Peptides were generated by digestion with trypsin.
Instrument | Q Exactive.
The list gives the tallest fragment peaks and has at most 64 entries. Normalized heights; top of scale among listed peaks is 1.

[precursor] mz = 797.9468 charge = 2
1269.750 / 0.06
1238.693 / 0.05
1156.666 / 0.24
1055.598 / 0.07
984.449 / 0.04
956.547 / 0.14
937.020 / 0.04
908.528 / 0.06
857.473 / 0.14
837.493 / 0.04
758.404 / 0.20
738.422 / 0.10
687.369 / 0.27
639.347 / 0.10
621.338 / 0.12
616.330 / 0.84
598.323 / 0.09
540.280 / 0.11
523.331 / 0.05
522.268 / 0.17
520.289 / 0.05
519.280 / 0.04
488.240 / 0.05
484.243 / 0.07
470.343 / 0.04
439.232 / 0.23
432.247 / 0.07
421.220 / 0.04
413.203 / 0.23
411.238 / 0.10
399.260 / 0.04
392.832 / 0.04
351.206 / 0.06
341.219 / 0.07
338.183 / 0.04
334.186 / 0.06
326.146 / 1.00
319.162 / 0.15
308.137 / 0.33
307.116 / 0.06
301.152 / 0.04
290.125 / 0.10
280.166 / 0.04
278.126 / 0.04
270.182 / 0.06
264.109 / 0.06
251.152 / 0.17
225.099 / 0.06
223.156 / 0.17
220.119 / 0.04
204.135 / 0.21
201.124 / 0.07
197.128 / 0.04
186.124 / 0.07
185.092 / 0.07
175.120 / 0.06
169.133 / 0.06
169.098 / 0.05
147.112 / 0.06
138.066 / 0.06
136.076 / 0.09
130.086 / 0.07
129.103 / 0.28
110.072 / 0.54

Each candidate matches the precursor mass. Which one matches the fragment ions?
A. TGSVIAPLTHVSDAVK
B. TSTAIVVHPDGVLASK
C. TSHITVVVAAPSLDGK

Candidate C.

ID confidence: confident
Peak labels:
* 326.146 = b3
* 616.330 = y6
* 110.072 = immonium H
* 308.137 = b3-H2O
* 129.103 = y1-H2O
* 687.369 = y7
* 1156.666 = y12
* 413.203 = int(PSLD)
* 439.232 = b4
* 204.135 = y2
* 758.404 = y8
* 251.152 = int(HI)
* 223.156 = int(HI-CO)
* 522.268 = b5-H2O
* 319.162 = y3
* 857.473 = y9
* 956.547 = y10
* 621.338 = b6-H2O
* 540.280 = b5
* 738.422 = b7
* 639.347 = b6
* 411.238 = a4
* 598.323 = y6-H2O
* 341.219 = int(VVAA)
* 185.092 = int(PS)
* 186.124 = y2-H2O
* 201.124 = int(TV)
* 432.247 = y4
* 1055.598 = y11
* 130.086 = y1-NH3
* 147.112 = y1
* 225.099 = int(SH)
* 270.182 = int(VVA)
* 1269.750 = y13
* 908.528 = b9
* 169.098 = int(AP)
* 837.493 = b8
* 399.260 = int(TVVV)
* 301.152 = y3-H2O
* 421.220 = b4-H2O
* 519.280 = y5
* 338.183 = int(SHI)